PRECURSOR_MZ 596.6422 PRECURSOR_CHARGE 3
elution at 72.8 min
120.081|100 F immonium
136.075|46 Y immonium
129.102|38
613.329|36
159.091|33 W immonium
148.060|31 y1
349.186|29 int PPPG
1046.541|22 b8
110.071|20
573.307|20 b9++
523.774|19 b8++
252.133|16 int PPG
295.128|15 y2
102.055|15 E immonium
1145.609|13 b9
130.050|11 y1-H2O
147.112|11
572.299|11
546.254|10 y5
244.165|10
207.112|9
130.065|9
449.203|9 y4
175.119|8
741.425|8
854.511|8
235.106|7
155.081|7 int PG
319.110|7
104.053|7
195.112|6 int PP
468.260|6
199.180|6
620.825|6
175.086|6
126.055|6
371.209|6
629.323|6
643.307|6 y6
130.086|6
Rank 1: RKPSLYWDVPPPGFE
Confidence: 0.90
Lower-ranked matches: -
Error: +0.3 ppm
Bond coverage: 6 of 14
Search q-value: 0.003
Precursor neutral mass: 1786.905 Da

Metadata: The sample derives from Drosophila melanogaster. Digestion was done with trypsin. The mass spectrometer used was Q Exactive, with HCD as the fragmentation method.